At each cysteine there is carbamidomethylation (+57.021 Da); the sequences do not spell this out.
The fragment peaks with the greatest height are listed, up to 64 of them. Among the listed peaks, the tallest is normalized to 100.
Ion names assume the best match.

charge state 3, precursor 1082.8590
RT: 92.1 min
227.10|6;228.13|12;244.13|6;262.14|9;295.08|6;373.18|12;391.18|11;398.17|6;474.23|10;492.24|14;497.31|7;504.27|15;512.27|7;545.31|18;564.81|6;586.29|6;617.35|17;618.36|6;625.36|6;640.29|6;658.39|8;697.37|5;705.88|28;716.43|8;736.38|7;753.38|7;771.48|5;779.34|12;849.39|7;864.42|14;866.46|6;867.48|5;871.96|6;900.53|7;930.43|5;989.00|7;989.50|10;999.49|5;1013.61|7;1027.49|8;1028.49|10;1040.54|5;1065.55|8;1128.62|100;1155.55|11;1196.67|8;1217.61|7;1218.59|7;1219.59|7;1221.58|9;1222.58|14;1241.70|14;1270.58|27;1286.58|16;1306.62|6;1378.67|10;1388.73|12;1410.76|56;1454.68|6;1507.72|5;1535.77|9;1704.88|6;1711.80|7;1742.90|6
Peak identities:
262.14 → y2+
391.18 → y3+
504.27 → y4+
617.35 → y5+
716.43 → y6+
1128.62 → y10+
564.81 → y10++
1241.70 → y11+
1388.73 → y12+
1535.77 → y13+
989.00 → y18++
244.13 → b2+
492.24 → b4+
864.42 → b7+
1027.49 → b8+
1155.55 → b9+
1270.58 → b10+
1454.68 → b12+
1711.80 → b15+
227.10 → b2-NH3+
474.23 → b4-H2O+
1306.62 → b23-H2O++
295.08 → int M[+15.9949]M[+15.9949]
512.27 → int PSDIV
625.36 → int PSDIVL
779.34 → int PFQYQD
989.50 → y18++ isotope
1028.49 → b8+ isotope
Top hit: KDFTPFQYQDPSGSLM[+15.9949]M[+15.9949]LPSDIVLLEDK
Certainty: almost certain, 99%
Chemical formula: C145H224N32O48S2 | Calculated monoisotopic mass: 3245.5512 Da | Species: Ectocarpus siliculosus | Measured neutral mass: 3245.555 Da

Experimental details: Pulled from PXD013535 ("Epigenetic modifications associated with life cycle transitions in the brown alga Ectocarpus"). Biological source: Ectocarpus siliculosus. Sample details: strain: Ec32; material: histones from isolated nuclei; extract: acid-extracted histones, SDS-PAGE gel band, protease digest. Proteins were subjected to digestion with trypsin. Instrument = Q Exactive HF-X; fragmentation = HCD.